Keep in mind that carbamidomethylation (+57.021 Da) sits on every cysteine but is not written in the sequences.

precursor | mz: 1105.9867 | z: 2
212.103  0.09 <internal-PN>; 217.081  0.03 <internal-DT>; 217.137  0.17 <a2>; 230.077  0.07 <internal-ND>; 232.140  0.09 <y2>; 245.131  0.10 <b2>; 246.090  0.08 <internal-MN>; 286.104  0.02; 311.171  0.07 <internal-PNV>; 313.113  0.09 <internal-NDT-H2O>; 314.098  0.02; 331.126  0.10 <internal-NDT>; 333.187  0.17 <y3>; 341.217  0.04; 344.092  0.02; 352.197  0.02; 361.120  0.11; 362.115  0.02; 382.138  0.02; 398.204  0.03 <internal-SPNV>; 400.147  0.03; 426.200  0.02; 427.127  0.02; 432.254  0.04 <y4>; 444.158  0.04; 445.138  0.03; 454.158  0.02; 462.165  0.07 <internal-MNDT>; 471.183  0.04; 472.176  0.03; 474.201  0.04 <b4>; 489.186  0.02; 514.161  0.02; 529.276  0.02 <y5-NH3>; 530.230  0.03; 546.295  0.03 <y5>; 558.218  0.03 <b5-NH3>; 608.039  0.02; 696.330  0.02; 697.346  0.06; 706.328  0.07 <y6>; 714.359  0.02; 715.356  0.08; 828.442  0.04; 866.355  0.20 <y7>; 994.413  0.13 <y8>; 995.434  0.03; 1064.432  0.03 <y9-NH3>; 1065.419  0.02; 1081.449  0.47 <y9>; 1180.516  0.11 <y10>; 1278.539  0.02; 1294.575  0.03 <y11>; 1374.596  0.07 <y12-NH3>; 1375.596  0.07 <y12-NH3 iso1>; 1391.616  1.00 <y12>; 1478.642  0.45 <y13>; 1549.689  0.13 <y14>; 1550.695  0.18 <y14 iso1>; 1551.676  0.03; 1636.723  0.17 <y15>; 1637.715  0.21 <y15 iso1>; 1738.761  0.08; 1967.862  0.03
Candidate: IMNDTSASPNVSQCCNVTGR, probability 99%
Modified residues: only the fixed ones | Elemental formula: C85H143N29O34S3 | Theoretical neutral mass: 2209.9514 Da | Mass error: +3.4 ppm | Source protein: Dynein heavy chain (LMXM_33_3880, E9B5I1) | Residues: 1629-1648 | Measured neutral mass: 2209.959 Da

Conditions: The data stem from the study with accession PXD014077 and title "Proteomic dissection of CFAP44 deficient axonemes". Sample: Leishmania mexicana MHOM/GT/2001/U1103. The protease used was trypsin. The spectra come from Q Exactive, and fragmentation was by HCD.